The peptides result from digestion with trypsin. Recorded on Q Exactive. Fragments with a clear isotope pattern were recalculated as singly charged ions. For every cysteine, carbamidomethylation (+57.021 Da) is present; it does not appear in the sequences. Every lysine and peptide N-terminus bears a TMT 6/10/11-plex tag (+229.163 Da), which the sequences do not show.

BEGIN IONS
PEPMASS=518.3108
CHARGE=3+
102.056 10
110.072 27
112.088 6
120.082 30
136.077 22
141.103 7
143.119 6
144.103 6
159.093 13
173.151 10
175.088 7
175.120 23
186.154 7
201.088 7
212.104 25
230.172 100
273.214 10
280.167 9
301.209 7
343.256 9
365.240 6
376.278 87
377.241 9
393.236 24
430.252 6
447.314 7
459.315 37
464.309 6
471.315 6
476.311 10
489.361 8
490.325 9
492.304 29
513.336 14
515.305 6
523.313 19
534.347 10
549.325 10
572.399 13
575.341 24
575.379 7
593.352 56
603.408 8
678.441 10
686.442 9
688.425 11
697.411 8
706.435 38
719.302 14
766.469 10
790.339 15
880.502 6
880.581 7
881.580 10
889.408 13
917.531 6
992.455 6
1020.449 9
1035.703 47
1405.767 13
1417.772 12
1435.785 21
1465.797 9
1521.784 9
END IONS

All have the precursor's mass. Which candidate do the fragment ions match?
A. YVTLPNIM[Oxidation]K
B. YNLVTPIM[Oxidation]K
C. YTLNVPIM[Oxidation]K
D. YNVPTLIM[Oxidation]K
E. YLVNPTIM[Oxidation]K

YVTLPNIM[Oxidation]K, candidate A.

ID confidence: 0.99
Fragment ions: y1 at 376.278; y2 at 523.313; b1 at 393.236; b2 at 492.304; b3 at 593.352; b4 at 706.435; b6 at 917.531; y2-CH4SO at 459.315; y3-CH4SO at 572.399; y4-CH4SO at 686.442; b3-H2O at 575.341; b4-H2O at 688.425; a1 at 365.240; a2 at 464.309; a4 at 678.441; imm(Y) at 136.077; tag ion at 230.172